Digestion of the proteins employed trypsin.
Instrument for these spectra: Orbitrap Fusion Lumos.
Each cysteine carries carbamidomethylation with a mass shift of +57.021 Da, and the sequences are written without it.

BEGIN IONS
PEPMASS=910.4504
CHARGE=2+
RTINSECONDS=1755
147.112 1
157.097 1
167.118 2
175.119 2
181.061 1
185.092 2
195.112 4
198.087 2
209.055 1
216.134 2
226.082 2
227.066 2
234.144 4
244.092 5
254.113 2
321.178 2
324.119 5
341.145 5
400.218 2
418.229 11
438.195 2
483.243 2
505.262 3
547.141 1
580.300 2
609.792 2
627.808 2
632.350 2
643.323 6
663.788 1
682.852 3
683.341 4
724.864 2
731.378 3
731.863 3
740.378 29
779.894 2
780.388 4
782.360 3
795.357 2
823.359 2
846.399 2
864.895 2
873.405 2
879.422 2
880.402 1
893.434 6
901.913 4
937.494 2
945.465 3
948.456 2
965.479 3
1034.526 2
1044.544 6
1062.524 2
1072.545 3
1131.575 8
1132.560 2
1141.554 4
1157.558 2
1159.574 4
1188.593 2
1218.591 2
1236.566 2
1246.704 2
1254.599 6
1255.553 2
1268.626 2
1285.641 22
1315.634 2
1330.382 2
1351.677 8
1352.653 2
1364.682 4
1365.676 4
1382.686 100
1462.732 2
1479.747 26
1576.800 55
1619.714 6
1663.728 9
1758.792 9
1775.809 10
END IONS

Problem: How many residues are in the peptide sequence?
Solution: 18 residues.

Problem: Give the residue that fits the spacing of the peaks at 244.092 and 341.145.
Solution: Subtraction gives 97.053, which matches the residue mass of proline (P) (97.053).

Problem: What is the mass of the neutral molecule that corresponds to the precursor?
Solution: The expression (m/z − 1.00728) × 2 evaluates to 1818.886 Da.

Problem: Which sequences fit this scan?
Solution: QDPPPPSRPSAGQSPSSK
Probability: 0.99
Runners-up: none

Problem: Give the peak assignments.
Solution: 147.112 = y1 | 157.097 = int. PS-28 | 167.118 = int. PP-28 | 185.092 = int. PS | 195.112 = int. PP | 216.134 = y2-18 | 226.082 = b2-18 | 227.066 = b2-17 | 234.144 = y2 | 244.092 = b2 | 321.178 = y3 | 324.119 = b3-17 | 341.145 = b3 | 400.218 = y4-18 | 418.229 = y4 | 438.195 = b4 | 505.262 = y5 | 632.350 = int. PPPPSR | 643.323 = y13^2 | 682.852 = y14-18^2 | 683.341 = y14-17^2 | 731.378 = y15-18^2 | 731.863 = y15-17^2 | 740.378 = y15^2 | 779.894 = y16-18^2 | 780.388 = y16-17^2 | 945.465 = y10 | 1188.593 = y12 | 1268.626 = y13-17 | 1285.641 = y13 | 1315.634 = b13 | 1364.682 = y14-18 | 1365.676 = y14-17 | 1382.686 = y14 | 1462.732 = y15-17 | 1479.747 = y15 | 1576.800 = y16

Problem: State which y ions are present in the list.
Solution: y1, y2, y3, y4, y5, y10, y12, y13, y14, y15 and y16.